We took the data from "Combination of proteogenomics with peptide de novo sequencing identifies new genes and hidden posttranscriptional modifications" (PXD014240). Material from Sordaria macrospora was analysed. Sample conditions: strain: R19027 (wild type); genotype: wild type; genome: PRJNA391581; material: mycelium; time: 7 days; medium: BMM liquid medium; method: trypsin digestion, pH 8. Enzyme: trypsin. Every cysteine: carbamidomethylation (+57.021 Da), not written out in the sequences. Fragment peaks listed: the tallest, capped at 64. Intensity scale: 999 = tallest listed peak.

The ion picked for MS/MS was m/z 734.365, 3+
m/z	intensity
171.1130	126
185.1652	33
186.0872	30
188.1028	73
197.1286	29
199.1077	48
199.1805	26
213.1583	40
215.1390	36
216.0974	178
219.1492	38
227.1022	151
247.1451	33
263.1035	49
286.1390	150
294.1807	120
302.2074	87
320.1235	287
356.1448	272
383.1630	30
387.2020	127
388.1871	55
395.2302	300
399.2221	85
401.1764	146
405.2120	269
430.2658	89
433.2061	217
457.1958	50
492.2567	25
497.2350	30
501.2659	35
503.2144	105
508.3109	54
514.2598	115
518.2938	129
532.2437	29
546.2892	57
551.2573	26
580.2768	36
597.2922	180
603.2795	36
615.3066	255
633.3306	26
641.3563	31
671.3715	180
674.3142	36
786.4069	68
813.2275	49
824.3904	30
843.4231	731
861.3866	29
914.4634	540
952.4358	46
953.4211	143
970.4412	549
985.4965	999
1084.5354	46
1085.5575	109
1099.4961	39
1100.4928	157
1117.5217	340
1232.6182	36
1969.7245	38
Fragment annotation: 294.18 = y(2) +FK, 395.23 = y(3) +T, 508.31 = y(4) +L, 671.37 = y(5) +Y, 786.41 = y(6) +D, 843.42 = y(7) +G, 914.46 = y(8) +A, 985.50 = y(9) +A, 216.10 = b(2) +NT, 401.18 = b(4) +GQ, 514.26 = b(5) +I, 615.31 = b(6) +T, 970.44 = b(9) +PEE, 1117.52 = b(10) +F, 383.16 = b(4)-H2O, 497.24 = b(5)-NH3, 597.29 = b(6)-H2O, 952.44 = b(9)-H2O, 953.42 = b(9)-NH3, 1099.50 = b(10)-H2O, 1100.49 = b(10)-NH3, 188.10 = a(2), 171.11 = int. VA, 186.09 = int. GQ, 197.13 = int. IT-H2O, 199.11 = int. TP, 215.14 = int. IT, 219.15 = int. FV-CO, 227.10 = int. PE, 247.15 = int. FV, 356.14 = int. PEE, 503.21 = int. PEEF
Potential peptides:
  NTGQITPEEFVAAGDYLTFK 99%
Molecular formula: C100H149N23O33
Intensity explained: 72%
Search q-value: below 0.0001
Protein: Autophagy-related protein 3 (SMACR_05399, A0A8S8ZMV5)
Location: 26-45
Protein's organism: Sordaria macrospora
Residues whose order the peaks leave open: N1-T2, G3-Q4, P7-E9, F19-K20